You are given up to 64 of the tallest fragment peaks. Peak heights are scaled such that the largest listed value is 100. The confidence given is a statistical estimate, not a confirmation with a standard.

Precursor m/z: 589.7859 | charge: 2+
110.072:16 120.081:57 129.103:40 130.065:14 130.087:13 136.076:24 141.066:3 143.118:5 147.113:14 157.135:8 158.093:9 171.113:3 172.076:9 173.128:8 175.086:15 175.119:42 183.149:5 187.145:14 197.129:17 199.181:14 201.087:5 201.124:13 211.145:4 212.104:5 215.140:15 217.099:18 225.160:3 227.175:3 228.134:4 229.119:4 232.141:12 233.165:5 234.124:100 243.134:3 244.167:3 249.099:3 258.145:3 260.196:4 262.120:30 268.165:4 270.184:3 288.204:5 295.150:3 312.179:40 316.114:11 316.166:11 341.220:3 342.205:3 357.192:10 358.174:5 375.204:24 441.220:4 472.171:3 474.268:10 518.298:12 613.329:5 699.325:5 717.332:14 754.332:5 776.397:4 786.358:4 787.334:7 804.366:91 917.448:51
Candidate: NFISEFEHR, 0.99
Theoretical neutral mass: 1177.5516 Da | Error: +4.8 ppm | Cleavages seen: 6 of 8 | Protein match: 26S proteasome non-ATPase regulatory subunit 13 (PSMD13, Q9UNM6)
Assigned peaks: immonium H (110.072); immonium F (120.081); y(1)-NH3 (158.093); int IS-CO (173.128); y(1) (175.119); int IS (201.124); a(2) (234.124); b(2) (262.120); y(2)-NH3 (295.150); y(2) (312.179); b(3)-H2O (357.192); b(3)-NH3 (358.174); b(3) (375.204); y(3) (441.220); y(5)-H2O (699.325); y(5) (717.332); y(6)-H2O (786.358); y(6)-NH3 (787.334); y(6) (804.366); y(7) (917.448)

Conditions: Sample from Homo sapiens. Ions fragmented via HCD.